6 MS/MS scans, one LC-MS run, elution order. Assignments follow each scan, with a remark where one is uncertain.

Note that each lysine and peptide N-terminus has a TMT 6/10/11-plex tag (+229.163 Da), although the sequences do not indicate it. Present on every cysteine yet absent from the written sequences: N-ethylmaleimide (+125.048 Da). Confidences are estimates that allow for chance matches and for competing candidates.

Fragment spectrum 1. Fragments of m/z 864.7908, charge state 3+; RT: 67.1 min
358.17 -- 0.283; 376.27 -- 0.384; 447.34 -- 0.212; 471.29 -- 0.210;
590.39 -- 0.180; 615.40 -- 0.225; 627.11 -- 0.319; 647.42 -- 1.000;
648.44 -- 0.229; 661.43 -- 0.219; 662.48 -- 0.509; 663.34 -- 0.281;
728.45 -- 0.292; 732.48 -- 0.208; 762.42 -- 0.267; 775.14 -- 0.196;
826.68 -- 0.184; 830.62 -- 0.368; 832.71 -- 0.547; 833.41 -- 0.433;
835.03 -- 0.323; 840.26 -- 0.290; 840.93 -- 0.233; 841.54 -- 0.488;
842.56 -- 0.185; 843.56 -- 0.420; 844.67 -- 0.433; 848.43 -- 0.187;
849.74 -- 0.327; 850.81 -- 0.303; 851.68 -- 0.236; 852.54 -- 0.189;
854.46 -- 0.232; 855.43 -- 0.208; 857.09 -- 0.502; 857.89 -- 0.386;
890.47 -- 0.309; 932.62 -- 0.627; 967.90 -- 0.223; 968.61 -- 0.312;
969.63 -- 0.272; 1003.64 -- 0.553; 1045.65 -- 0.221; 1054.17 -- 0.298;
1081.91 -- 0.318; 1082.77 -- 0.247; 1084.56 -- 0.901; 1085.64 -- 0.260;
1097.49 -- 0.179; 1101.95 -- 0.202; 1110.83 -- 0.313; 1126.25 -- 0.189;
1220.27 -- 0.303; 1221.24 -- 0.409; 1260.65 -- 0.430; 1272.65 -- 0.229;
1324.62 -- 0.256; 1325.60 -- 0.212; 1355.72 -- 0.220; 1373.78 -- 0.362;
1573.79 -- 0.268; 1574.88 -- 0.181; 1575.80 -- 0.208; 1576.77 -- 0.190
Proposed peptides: unknown

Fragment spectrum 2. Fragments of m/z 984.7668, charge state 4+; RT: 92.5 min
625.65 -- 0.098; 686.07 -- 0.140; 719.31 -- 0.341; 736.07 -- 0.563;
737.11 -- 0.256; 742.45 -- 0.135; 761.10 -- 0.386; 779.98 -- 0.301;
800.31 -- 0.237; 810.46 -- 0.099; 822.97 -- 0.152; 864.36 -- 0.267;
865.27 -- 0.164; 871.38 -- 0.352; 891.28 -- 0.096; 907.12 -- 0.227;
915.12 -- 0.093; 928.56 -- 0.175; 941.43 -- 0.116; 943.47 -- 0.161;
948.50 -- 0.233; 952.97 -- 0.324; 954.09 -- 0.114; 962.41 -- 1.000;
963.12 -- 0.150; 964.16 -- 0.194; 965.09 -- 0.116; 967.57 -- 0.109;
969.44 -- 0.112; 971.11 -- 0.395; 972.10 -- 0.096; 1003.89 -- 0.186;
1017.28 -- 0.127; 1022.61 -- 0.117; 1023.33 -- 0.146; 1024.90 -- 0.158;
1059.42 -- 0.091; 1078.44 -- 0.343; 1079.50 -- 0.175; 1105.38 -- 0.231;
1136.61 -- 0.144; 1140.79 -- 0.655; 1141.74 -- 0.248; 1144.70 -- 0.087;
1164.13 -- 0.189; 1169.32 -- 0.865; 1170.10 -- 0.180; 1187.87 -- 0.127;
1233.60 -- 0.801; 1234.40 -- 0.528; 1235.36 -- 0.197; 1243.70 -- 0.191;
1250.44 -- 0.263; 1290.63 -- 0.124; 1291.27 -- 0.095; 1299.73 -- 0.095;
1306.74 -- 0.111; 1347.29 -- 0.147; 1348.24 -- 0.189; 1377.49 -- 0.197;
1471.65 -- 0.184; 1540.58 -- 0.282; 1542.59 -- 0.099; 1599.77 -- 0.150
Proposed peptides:
* GDINIEGPSMNIEGPELNVECPEGSLKGPK	90%
Matched peaks:
686.07,y9^2+
736.07,b12^2+
742.45,b5
761.10,y16^3+
779.98,y17^3+
822.97,y18^3+
871.38,b6
928.56,b7
971.11,y13^2+ or y22^3+
1105.38,b19^2+
1140.79,y16^2+
1144.70,y7
1169.32,y17^2+
1233.60,y18^2+
1243.70,b10
1290.63,y19^2+
1347.29,y20^2+
1599.77,b13

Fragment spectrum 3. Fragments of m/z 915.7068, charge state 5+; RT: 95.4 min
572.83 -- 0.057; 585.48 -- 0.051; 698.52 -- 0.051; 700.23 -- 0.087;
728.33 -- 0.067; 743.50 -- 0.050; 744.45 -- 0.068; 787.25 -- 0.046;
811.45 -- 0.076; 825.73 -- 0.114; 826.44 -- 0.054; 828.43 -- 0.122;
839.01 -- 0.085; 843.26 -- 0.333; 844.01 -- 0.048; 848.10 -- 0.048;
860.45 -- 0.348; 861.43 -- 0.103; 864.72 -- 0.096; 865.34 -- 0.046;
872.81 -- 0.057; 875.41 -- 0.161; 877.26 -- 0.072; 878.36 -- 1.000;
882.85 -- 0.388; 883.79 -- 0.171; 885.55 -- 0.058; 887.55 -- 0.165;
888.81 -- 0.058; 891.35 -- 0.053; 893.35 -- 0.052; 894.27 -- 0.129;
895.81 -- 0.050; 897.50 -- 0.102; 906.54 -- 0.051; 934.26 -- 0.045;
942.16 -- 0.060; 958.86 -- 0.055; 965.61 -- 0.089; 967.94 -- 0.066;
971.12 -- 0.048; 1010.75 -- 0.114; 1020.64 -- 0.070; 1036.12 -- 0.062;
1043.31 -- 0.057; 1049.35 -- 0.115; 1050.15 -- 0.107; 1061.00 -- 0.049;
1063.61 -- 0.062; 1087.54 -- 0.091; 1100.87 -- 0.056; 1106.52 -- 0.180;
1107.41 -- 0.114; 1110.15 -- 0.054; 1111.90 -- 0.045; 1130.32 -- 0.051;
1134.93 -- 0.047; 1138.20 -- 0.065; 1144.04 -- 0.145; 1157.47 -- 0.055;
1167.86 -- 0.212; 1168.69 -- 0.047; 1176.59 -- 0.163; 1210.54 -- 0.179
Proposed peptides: unidentified

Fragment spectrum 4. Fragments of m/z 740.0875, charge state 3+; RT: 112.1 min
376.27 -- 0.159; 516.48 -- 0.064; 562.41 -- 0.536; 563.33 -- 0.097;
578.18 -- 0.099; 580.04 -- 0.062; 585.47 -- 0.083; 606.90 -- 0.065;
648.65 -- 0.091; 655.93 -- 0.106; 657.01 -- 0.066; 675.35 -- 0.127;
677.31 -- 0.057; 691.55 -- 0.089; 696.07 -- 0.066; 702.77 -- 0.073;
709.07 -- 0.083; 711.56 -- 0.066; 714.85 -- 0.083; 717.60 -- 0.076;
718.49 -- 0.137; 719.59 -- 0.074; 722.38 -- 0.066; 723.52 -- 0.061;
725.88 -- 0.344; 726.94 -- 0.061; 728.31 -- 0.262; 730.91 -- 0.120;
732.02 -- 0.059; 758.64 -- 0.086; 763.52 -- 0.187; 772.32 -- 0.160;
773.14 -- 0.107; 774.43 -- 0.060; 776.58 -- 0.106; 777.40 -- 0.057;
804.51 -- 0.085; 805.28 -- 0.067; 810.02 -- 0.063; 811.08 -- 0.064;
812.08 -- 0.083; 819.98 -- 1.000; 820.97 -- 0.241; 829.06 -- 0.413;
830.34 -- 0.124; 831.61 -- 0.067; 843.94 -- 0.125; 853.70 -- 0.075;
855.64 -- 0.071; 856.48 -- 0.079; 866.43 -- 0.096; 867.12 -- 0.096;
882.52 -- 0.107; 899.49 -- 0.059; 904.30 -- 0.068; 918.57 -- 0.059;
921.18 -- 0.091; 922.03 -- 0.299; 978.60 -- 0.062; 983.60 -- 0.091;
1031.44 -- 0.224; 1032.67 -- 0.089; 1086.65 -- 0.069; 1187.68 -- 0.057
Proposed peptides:
* TCLM(ox)VLPSVQTIWK	99%
Matched peaks:
376.27,y1
562.41,y2
563.33,y2 isotope
585.47,y8-18^2+
675.35,y3
691.55,y10-18^2+
763.52,b11-18^2+
772.32,b11^2+
776.58,y4
777.40,y4 isotope
819.98,b12-18^2+
829.06,b12^2+
830.34,y12^2+
918.57,b5
922.03,b13^2+
1031.44,b6
1187.68,y8

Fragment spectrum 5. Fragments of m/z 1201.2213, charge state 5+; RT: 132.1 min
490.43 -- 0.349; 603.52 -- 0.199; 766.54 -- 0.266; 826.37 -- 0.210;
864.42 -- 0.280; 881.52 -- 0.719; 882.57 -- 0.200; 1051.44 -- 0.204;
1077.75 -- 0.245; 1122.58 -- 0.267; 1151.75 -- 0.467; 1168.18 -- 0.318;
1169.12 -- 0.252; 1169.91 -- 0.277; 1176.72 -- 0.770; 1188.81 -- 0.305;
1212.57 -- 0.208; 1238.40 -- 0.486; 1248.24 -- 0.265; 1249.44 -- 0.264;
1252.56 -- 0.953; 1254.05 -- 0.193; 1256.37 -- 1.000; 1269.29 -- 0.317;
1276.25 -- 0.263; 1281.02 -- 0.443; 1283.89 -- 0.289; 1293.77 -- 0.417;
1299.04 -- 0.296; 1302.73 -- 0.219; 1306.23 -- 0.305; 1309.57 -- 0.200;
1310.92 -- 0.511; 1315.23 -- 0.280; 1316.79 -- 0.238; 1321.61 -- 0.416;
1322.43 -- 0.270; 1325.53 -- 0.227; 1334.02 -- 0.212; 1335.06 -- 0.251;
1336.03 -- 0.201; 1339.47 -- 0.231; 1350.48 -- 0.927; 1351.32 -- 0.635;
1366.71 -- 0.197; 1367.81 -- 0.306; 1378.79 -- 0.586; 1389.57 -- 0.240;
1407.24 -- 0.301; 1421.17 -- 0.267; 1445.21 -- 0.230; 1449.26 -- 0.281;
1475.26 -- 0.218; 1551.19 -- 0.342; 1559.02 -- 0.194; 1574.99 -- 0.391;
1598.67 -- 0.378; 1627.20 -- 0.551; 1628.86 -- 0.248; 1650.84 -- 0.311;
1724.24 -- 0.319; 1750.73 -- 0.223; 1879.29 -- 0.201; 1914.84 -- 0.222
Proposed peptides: unassigned

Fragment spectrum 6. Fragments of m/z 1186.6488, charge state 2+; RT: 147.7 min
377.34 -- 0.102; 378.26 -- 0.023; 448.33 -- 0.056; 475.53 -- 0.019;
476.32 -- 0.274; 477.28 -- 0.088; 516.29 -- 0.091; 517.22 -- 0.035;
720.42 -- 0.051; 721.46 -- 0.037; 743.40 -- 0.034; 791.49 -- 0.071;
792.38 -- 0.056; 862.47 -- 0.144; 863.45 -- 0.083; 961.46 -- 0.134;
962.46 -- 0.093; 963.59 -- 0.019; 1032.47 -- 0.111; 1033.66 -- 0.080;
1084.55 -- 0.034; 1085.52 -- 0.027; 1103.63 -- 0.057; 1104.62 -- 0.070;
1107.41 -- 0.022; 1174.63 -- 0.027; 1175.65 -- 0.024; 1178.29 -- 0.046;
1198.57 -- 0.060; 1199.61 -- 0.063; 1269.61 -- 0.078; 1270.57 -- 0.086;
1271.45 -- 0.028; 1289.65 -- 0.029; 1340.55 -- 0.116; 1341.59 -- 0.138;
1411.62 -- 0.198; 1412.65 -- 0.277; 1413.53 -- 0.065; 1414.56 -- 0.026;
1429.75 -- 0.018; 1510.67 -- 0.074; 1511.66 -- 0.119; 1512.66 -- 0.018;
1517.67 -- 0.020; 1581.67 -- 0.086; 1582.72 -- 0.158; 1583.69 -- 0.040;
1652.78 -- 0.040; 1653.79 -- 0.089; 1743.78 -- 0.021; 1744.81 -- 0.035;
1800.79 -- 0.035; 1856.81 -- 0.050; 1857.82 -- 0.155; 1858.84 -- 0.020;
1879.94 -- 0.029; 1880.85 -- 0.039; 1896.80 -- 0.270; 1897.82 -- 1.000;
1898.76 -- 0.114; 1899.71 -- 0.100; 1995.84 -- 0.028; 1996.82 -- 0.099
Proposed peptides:
* FVPFAAVAAANCINIPLMR	99%
Matched peaks:
377.34,b1
378.26,b1 isotope
448.33,a2
476.32,b2
477.28,b2 isotope
516.29,y4
517.22,y4 isotope
720.42,b4
743.40,y6
862.47,b6
863.45,b6 isotope
961.46,b7
962.46,b7 isotope
1032.47,b8
1033.66,b8 isotope
1084.55,y8
1103.63,b9
1174.63,b10
1175.65,b10 isotope
1198.57,y9
1269.61,y10
1270.57,b11-18
1271.45,b11-18 isotope
1340.55,y11
1411.62,y12
1510.67,y13
1581.67,y14
1652.78,y15
1743.78,b14
1856.81,b15
1879.94,y17-17
1880.85,y17-17 isotope
1896.80,y17
1995.84,y18

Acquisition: Sample: Mus musculus. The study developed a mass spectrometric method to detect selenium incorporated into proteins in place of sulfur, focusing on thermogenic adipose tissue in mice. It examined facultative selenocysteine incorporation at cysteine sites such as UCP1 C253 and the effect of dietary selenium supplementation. The proteins had been digested by trypsin. The fragmentation method was CID, and the measurements were made on LTQ Orbitrap Velos. Fragment m/z values are accurate only to about 0.5.